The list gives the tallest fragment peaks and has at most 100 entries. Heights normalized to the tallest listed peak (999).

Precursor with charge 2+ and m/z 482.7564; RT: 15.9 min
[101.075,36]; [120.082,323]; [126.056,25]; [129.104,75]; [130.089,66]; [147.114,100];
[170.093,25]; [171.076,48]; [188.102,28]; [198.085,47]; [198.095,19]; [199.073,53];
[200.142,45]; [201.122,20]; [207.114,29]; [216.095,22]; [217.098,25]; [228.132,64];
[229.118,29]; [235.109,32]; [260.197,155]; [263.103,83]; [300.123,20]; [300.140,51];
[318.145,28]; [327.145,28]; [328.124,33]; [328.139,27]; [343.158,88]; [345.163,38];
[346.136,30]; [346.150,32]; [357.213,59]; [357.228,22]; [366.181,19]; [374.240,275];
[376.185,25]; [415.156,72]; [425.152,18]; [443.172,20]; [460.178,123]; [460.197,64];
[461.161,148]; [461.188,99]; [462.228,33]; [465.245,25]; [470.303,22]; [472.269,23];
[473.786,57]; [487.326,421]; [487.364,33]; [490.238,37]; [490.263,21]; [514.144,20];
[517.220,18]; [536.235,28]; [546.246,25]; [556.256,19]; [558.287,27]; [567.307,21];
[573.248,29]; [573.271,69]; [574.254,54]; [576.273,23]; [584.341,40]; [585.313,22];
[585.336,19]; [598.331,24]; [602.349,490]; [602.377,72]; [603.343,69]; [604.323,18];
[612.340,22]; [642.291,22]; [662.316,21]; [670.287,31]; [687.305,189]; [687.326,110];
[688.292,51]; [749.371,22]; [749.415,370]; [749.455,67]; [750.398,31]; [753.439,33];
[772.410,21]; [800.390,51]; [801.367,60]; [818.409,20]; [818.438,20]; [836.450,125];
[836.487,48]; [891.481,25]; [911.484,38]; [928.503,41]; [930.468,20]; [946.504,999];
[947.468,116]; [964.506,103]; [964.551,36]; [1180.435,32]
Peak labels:
147.114,y1
260.197,y2
374.240,y3
487.326,y4
602.349,y5
749.415,y6
836.450,y7
216.095,b2
818.409,b7
130.089,y1-NH3
357.213,y3-NH3
470.303,y4-NH3
584.341,y5-H2O
585.313,y5-NH3
818.438,y7-H2O
198.085,b2-H2O
199.073,b2-NH3
346.136,b3-NH3
460.178,b4-H2O
461.161,b4-NH3
573.271,b5-H2O
574.254,b5-NH3
687.305,b6-H2O
688.292,b6-NH3
800.390,b7-H2O
801.367,b7-NH3
188.102,a2
964.506,precursor
201.122,internal DL-CO
207.114,internal SF-CO
217.098,internal SF-H2O
228.132,internal LN
229.118,internal DL
235.109,internal SF
263.103,internal FD
376.185,internal FDL
120.082,immonium F
Proposed sequence: QSFDLNIK
Reliability: 99%
Elemental formula: C43H69N11O14 | Calculated monoisotopic mass: 963.5025 Da | Share of listed intensity explained: 54% | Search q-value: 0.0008 | Protein's organism: Penaeus vannamei | Measured neutral mass: 963.498 Da | Order not fixed by the main ion series: none

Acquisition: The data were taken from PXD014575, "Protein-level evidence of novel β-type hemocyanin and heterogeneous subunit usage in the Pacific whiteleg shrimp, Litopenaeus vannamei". In terms of species, the sample is from Penaeus vannamei. The study asks whether hemocyanin isoforms predicted from the genome of the Pacific whiteleg shrimp, including a β-type subunit, are present as proteins, and how they are arranged in hexamer and dodecamer oligomers. Hemocyanin oligomer fractions from shrimp hemolymph were separated by size-exclusion HPLC, and each fraction was analysed by LC-MS/MS to identify its subunit isoforms. Experimental condition: material: hemolymph. Protease used: trypsin. The experiment used TripleTOF 5600 as its mass spectrometer.